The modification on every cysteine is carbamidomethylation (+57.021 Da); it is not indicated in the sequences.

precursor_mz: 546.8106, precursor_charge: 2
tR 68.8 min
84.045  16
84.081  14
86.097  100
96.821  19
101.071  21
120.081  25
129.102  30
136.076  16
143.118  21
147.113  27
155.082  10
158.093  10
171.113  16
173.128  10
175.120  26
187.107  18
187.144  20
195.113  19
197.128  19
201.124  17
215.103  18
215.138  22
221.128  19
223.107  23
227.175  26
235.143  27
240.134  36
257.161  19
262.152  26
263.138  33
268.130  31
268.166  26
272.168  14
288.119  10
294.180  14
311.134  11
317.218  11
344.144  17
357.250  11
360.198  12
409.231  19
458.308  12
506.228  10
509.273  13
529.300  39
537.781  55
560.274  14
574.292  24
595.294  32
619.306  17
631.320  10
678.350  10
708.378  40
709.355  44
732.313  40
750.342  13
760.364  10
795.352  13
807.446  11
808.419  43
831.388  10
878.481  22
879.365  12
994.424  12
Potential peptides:
1) LTAVLADHPR (confidence 0.99)
Modified residues: none; Theoretical neutral mass: 1091.6087 Da; Precursor error: -1.9 ppm; Intensity explained: 26%; Backbone bonds with an ion: 7 of 9; Stretches of unproven order: L1-T2, A6-D7
Fragment assignments:
84.045  16 "?"
84.081  14 "?"
86.097  100 "imm. L/I"
96.821  19 "?"
101.071  21 "?"
120.081  25 "?"
129.102  30 "?"
136.076  16 "?"
143.118  21 "?"
147.113  27 "?"
155.082  10 "?"
158.093  10 "y1-NH3"
171.113  16 "?"
173.128  10 "?"
175.120  26 "y1"
187.107  18 "?"
187.144  20 "a2"
195.113  19 "?"
197.128  19 "b2-H2O"
201.124  17 "?"
215.103  18 "?"
215.138  22 "b2"
221.128  19 "?"
223.107  23 "?"
227.175  26 "?"
235.143  27 "?"
240.134  36 "?"
257.161  19 "?"
262.152  26 "?"
263.138  33 "?"
268.130  31 "?"
268.166  26 "b3-H2O"
272.168  14 "y2"
288.119  10 "?"
294.180  14 "?"
311.134  11 "?"
317.218  11 "?"
344.144  17 "?"
357.250  11 "?"
360.198  12 "?"
409.231  19 "y3"
458.308  12 "?"
506.228  10 "?"
509.273  13 "?"
529.300  39 "?"
537.781  55 "?"
560.274  14 "?"
574.292  24 "?"
595.294  32 "y5"
619.306  17 "?"
631.320  10 "?"
678.350  10 "?"
708.378  40 "y6"
709.355  44 "?"
732.313  40 "?"
750.342  13 "?"
760.364  10 "?"
795.352  13 "?"
807.446  11 "y7"
808.419  43 "?"
831.388  10 "?"
878.481  22 "y8"
879.365  12 "?"
994.424  12 "?"

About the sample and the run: The proteins were cleaved with trypsin. Fragmentation by HCD; spectra measured on Q Exactive.